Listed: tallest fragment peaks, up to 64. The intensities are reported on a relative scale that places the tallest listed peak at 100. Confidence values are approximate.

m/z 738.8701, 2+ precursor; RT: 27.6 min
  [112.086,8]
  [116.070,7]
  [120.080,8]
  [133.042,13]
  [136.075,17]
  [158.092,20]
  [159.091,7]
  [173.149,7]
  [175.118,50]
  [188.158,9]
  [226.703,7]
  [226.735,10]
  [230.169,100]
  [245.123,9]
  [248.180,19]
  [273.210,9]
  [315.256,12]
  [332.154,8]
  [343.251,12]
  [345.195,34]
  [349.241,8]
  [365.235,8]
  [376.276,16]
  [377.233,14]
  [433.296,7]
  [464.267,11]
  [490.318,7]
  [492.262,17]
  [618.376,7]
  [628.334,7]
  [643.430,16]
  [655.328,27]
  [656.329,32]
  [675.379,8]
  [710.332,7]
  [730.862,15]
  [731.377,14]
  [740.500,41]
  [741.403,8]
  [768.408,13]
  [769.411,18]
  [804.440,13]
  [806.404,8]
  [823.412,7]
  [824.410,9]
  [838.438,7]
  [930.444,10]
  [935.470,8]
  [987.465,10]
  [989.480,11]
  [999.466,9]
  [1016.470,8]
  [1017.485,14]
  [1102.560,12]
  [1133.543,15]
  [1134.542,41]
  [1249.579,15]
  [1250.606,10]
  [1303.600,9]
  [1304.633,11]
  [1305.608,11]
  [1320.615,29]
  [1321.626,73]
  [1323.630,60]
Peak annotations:
tag ion: 230.169
y1: 175.118
b1: 345.195
b3: 655.328
y1-NH3: 158.092
b2: 492.262
immonium Y: 136.075
b4: 768.408
immonium C(cam): 133.042
a2: 464.267
y2-NH3: 245.123
immonium F: 120.080
immonium R-NH3: 112.086
y3-NH3: 332.154
Top hit: (+229.16)-DFYIC(+57.02)SLSSR - 99%
Formula: C62[13C]4H102N15[15N]O20S; Monoisotopic mass: 1475.7282 Da; Intensity explained: 31%; Backbone bonds with an ion: 5 of 9; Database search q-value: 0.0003

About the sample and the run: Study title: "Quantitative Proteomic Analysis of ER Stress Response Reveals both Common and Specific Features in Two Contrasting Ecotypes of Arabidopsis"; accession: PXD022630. The sample was sourced from Arabidopsis thaliana. Whole 9-day-old seedlings treated 12 h with 5 µg/mL tunicamycin or untreated; urea lysis, TCA precipitation, trypsin digestion, TMT labelling, high-pH reverse-phase fractionation, nanoLC-MS/MS on Q Exactive Plus. Protein cleavage by trypsin. Fragmentation was done with HCD.